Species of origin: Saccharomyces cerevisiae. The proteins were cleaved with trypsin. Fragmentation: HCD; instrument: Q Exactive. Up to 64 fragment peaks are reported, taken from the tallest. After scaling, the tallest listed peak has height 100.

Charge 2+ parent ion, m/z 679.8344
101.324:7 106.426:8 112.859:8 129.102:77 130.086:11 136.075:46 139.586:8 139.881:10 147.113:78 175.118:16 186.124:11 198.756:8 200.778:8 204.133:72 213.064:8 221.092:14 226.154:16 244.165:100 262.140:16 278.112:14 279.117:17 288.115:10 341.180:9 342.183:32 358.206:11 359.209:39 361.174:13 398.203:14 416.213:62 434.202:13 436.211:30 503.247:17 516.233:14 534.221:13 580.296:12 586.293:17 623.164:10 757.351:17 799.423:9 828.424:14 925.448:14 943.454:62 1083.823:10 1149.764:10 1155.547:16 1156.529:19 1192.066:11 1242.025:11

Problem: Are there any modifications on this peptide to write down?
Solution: No.

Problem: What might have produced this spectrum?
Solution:
* LRSNDGNVSPDGK (confidence 0.99)

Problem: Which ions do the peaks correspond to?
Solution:
  147.113 y1
  204.133 y2
  416.213 y4
  503.247 y5
  586.293 b5
  757.351 b7
  943.454 b9
  1155.547 b11
  129.102 y1-18
  130.086 y1-17
  186.124 y2-18
  398.203 y4-18
  925.448 b9-18

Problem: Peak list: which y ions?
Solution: y1, y2, y4 and y5.

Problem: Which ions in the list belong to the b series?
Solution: b5, b7, b9 and b11.